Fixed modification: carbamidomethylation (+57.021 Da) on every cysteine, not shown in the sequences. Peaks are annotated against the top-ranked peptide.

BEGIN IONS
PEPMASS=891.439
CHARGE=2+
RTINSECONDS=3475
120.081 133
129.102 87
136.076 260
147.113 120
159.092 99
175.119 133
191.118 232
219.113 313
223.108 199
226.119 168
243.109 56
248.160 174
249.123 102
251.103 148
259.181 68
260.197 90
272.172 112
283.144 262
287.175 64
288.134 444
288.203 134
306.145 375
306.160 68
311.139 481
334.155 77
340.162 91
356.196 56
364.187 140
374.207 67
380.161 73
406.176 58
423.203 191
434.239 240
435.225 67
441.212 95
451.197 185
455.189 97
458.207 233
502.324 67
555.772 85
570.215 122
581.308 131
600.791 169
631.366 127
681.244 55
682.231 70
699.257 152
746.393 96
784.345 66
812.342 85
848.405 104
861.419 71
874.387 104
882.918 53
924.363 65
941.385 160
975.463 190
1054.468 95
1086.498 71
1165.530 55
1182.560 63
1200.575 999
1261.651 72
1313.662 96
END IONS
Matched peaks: y1 (147.113), y2 (260.197), y4 (502.324), y5 (631.366), y6 (746.393), y7 (861.419), y8 (975.463), y10 (1200.575), y10(2+) (600.791), y11 (1313.662), b2 (219.113), b3 (306.145), y1-H2O (129.102), y9-NH3 (1086.498), y10-H2O (1182.560), b3-H2O (288.134), b4-H2O (451.197), a2 (191.118), precursor-NH3(2+) (882.918), int. SY-CO (223.108), int. PQ (226.119), int. QN (243.109), int. SY (251.103), int. PQN (340.162), int. SYL (364.187), int. YLP (374.207), int. PQND (455.189), int. PQNDD (570.215), int. PQNDDE (699.257), Imm-F (120.081), Imm-Y (136.076)
Peptide matches:
- AFSYLPQNDDELELK [very likely, 90%]
Modifications: none; Molecular formula: C80H120N18O28; Theoretical neutral mass: 1780.8519 Da; Intensity explained: 58%; Source protein: SH3 domain-containing kinase-binding protein 1 (SH3KBP1, Q96B97); Position in protein: 106-120; Stretches of unproven order: A1-F2, P6-Q7, L12-E13

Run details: The sample derives from Homo sapiens. Experimental condition: clinical group: histologically normal; time: adult; material: CD4+ T cells; extract: basic reversed-phase peptide fractionation; method: basic reversed-phase fractionation, LTQ Orbitrap Elite; fraction: 04. For these spectra the fragmentation method was HCD.